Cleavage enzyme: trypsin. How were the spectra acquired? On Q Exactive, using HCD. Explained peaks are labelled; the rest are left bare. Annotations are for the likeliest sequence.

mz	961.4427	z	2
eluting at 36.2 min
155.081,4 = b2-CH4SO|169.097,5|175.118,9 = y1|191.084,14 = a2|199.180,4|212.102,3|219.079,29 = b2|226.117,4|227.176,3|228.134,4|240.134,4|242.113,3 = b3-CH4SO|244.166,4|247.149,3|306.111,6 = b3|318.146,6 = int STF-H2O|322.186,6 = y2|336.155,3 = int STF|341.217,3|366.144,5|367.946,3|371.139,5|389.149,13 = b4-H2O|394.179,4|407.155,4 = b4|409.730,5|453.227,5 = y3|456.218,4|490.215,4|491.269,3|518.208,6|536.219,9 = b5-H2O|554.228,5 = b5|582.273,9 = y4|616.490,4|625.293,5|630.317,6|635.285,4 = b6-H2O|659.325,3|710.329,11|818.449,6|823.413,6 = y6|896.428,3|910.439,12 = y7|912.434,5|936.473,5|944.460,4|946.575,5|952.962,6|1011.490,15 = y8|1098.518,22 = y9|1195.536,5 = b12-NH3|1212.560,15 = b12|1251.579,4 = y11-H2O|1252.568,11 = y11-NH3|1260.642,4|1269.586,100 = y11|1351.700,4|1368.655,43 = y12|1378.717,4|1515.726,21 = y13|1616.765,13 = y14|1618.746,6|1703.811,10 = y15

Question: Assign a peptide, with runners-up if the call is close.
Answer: {"M(ox)ASTFVGNSTSIQEMFR": "99%"}

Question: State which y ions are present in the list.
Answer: y1, y2, y3, y4, y6, y7, y8, y9, y11, y12, y13, y14 and y15.

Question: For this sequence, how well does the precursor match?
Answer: Since the calculated m/z is 961.4428, the error works out to -0.1 ppm.

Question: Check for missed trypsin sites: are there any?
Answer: None.

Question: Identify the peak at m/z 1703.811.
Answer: The peak at m/z 1703.811 is assigned to y15, which represents the last 15 residues (STFVGNSTSIQEMFR), charge 1+.